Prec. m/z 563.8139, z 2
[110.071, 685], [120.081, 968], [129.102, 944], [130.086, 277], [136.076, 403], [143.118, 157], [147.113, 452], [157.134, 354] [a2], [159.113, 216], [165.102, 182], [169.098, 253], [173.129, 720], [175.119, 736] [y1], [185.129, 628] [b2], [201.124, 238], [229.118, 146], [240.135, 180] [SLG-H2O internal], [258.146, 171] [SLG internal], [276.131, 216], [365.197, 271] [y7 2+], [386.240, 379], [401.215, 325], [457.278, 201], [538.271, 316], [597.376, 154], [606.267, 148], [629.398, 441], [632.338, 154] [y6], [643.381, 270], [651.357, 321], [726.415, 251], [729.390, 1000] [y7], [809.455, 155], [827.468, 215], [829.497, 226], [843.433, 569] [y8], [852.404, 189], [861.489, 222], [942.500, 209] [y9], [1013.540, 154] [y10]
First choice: IAVNPASLGER - high
Monoisotopic mass: 1125.6142 Da
Precursor mass error: -0.9 ppm
Bonds covered: 6 of 10
Organism: Homo sapiens
Measured neutral mass: 1125.613 Da
Order taken from the database: A6-E10

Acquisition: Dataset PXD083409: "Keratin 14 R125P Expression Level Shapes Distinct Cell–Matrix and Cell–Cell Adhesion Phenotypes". The sample comes from Homo sapiens. The sample: material: integrin adhesion complexes from keratinocytes; time: 72 h culture; extract: DTBP-crosslinked integrin adhesion complex isolation, in-gel trypsin digestion. Protease: trypsin. Recorded on Q Exactive HF.